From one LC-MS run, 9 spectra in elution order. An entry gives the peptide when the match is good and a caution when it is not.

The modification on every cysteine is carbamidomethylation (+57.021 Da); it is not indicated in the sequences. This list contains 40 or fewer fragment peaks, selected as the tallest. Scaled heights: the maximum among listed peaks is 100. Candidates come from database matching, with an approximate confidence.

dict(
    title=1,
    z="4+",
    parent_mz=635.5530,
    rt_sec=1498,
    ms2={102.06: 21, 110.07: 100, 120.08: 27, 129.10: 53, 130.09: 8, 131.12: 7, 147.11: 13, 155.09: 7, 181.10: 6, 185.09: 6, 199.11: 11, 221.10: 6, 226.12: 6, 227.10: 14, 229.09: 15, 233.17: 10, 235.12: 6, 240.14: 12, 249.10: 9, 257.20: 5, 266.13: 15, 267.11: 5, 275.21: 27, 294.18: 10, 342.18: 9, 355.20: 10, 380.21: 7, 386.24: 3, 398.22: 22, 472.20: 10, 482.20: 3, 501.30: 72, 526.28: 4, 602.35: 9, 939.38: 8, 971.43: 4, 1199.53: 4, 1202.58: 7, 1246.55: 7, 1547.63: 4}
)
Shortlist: unknown
Observed mass: 2538.183 Da
Several fragments fit a peptide of similar m/z: FIHQTDNDVEHPTASDETPEKK/4 at m/z 635.30, with 147.11 -> y1; 275.21 -> y2; 398.22 -> b3; 501.30 -> y4; 526.28 -> b4; 602.35 -> y5; 971.43 -> b8; 1199.53 -> b10

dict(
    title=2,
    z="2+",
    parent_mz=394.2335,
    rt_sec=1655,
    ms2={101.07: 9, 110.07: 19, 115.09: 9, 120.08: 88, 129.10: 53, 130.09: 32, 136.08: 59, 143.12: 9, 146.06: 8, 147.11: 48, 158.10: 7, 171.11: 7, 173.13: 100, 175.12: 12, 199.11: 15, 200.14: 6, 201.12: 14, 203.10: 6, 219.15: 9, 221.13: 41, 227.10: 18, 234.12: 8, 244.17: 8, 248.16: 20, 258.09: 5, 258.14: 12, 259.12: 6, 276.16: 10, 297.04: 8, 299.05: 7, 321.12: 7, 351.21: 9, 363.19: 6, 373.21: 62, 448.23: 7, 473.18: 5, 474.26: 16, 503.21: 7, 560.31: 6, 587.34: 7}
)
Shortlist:
#1 SLITPEK 0.90
Calculated monoisotopic mass: 786.4487 Da
Precursor mass error: +4.7 ppm
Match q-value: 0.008
Observed mass: 786.452 Da
Peak annotations: 129.10 -> y1-H2O; 130.09 -> y1-NH3; 147.11 -> y1; 173.13 -> a2; 201.12 -> b2; 258.14 -> y2-H2O; 276.16 -> y2; 373.21 -> y3; 474.26 -> y4; 587.34 -> y5

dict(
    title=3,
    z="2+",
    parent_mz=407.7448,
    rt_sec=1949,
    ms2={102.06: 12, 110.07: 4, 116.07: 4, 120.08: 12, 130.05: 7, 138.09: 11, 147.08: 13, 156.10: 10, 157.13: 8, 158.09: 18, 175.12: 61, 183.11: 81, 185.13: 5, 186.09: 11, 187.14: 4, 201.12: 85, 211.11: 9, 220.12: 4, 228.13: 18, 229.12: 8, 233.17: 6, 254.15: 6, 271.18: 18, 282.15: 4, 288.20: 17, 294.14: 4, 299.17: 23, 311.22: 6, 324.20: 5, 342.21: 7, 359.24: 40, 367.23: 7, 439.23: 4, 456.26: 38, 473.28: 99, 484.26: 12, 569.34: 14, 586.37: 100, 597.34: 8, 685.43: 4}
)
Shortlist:
#1 EVLNAIR 0.98
Calculated monoisotopic mass: 813.4709 Da
Precursor mass error: +5.1 ppm
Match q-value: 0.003
Observed mass: 813.475 Da
Peak annotations: 102.06 -> a1; 157.13 -> internal AI-CO; 158.09 -> y1-NH3; 175.12 -> y1; 185.13 -> internal AI; 186.09 -> internal NA; 201.12 -> a2; 211.11 -> b2-H2O; 228.13 -> internal LN; 229.12 -> b2; 271.18 -> y2-NH3; 288.20 -> y2; 299.17 -> internal LNA; 324.20 -> b3-H2O; 342.21 -> y3-NH3; 359.24 -> y3; 456.26 -> y4-NH3; 473.28 -> y4; 569.34 -> y5-NH3; 586.37 -> y5; 685.43 -> y6

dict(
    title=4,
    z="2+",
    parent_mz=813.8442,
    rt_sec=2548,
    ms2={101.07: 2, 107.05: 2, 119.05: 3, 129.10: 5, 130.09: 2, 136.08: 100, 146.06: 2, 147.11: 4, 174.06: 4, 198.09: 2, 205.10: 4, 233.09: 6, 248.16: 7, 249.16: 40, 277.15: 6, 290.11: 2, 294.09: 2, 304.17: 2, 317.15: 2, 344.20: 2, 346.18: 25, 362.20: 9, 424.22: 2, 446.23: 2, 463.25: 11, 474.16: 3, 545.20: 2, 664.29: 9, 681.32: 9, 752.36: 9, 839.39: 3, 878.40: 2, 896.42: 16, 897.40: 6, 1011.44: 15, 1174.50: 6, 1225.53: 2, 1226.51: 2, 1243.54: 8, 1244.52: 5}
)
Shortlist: no peptide assigned
Observed mass: 1625.674 Da

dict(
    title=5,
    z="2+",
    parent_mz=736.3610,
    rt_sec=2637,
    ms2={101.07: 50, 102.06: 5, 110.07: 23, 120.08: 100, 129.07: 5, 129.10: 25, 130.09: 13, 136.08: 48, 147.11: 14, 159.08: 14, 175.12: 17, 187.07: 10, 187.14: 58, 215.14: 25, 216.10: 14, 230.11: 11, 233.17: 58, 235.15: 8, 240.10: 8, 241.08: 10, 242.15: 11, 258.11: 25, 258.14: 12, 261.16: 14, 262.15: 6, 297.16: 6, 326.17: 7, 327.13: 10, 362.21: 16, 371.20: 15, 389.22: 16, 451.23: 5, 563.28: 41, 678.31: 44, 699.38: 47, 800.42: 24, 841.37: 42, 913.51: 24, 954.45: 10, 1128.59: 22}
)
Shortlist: no reliable match
Observed mass: 1470.707 Da

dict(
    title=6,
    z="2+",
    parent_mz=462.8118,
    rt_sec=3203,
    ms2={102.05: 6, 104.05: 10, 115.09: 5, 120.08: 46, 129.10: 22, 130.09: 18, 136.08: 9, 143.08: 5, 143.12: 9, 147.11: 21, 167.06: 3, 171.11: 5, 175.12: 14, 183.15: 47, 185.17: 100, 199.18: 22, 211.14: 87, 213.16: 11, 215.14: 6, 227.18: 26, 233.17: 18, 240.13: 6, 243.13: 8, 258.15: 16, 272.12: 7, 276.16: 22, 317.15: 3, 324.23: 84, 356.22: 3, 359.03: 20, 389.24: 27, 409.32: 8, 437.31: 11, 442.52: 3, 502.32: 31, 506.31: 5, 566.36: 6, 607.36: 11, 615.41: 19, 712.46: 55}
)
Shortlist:
#1 VIPLLIEK 0.98
Calculated monoisotopic mass: 923.6056 Da
Precursor mass error: +3.8 ppm
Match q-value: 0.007
Observed mass: 923.609 Da
Peak annotations: 102.05 -> immonium E; 129.10 -> y1-H2O; 130.09 -> y1-NH3; 147.11 -> y1; 185.17 -> a2; 213.16 -> b2; 258.15 -> y2-H2O; 276.16 -> y2; 324.23 -> internal IPL; 356.22 -> internal LIE; 389.24 -> y3; 437.31 -> internal IPLL; 502.32 -> y4; 566.36 -> internal PLLIE; 615.41 -> y5; 712.46 -> y6

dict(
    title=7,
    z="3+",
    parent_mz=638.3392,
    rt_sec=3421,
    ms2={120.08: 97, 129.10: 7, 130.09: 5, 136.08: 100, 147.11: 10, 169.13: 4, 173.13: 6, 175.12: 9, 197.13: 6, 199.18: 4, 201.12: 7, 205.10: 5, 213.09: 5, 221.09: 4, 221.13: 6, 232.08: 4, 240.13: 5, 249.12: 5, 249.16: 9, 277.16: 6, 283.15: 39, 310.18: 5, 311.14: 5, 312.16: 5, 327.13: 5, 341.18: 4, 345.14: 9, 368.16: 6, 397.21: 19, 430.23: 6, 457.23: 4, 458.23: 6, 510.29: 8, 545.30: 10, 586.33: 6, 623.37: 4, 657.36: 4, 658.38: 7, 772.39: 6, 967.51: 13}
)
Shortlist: not identified
Observed mass: 1911.996 Da
Several fragments fit a peptide of similar m/z: FYGATDIISYK/2 at m/z 639.33, with 147.11 -> y1; 310.18 -> y2; 311.14 -> b2; 368.16 -> b3; 397.21 -> y3; 510.29 -> y4; 623.37 -> y5; 967.51 -> y9

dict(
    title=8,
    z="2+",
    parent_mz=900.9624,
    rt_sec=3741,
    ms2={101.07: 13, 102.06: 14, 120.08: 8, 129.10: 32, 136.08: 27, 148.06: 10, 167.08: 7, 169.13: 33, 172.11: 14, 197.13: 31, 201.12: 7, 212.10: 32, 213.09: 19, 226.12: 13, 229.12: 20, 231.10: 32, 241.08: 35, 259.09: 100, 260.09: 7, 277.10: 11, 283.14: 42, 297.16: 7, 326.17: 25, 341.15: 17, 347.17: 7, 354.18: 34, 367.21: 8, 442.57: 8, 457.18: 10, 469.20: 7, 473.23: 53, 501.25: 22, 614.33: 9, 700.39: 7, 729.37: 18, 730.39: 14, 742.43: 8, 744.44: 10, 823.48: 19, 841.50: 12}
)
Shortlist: no confident match
Observed mass: 1799.910 Da

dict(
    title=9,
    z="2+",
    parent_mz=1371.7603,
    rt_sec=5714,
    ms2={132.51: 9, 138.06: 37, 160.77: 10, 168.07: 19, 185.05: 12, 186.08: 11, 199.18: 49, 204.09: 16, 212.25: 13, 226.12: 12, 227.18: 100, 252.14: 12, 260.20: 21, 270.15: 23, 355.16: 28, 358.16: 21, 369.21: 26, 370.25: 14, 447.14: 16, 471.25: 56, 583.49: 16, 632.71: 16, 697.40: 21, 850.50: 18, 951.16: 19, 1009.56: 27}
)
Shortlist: unknown
Observed mass: 2741.506 Da

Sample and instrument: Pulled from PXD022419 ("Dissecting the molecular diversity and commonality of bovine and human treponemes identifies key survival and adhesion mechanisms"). Recorded for this sample: organism: Treponema sp. T19; material: cell pellet. Cleavage enzyme: trypsin. Spectrometer: Q Exactive.